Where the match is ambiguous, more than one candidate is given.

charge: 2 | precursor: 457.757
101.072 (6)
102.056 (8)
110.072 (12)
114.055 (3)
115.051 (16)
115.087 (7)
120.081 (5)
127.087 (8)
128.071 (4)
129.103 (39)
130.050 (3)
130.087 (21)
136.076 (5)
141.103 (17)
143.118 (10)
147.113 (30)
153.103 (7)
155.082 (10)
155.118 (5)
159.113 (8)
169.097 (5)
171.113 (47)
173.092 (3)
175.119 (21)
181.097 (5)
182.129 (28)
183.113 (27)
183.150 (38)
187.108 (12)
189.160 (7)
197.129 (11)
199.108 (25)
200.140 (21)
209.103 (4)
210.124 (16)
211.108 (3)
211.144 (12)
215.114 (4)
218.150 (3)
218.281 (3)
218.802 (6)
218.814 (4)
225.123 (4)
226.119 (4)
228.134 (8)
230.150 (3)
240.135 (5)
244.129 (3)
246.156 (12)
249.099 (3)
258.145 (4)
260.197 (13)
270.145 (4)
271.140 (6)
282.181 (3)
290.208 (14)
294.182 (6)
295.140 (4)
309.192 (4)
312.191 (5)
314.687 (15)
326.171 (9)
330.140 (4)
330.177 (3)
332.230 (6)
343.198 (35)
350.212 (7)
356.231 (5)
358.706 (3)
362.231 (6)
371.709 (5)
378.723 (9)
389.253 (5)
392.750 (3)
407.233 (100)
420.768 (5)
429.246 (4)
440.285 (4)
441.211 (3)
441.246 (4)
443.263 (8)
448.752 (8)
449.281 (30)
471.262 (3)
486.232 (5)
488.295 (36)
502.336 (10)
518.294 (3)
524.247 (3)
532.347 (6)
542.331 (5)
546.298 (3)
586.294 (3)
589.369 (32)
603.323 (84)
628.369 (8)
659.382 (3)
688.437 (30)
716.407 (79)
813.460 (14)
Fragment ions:
175.119	y1 +R
246.156	y2 +A
488.295	y3 +K[GG]
603.323	y4 +D
716.407	y5 +L
358.706	y5 2+
813.460	y6 +P
407.233	y6 2+
199.108	b2 +TP
312.191	b3 +L
586.294	y4-NH3
181.097	b2-H2O
294.182	b3-H2O
171.113	a2
448.752	parent-H2O 2+
326.171	PLD internal
Suggested sequence: TPLDK[GG]AR (99%)
Monoisotopic mass: 913.4981 Da | Bonds covered: 6 of 6 | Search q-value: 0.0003 | Protein match: E3 ubiquitin-protein ligase HECTD1 (HECTD1, Q9ULT8) | Position in protein: 462-468 | Observed mass: 913.499 Da | Residues whose order the peaks leave open: none

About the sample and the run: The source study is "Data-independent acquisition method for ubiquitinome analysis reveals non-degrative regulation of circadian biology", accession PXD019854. The material is from Homo sapiens. Conditions of this sample: strain: U2OS; material: cells; treatment: MG132 (proteasome inhibitor); dose: 10 µM; time: 4 h; medium: DMEM with 10% fetal bovine serum; extract: diGly (K-ε-GG) antibody enrichment; fraction: pool P2. Digestion of the proteins employed trypsin. The measurements used Q Exactive as the mass spectrometer and HCD for fragmentation.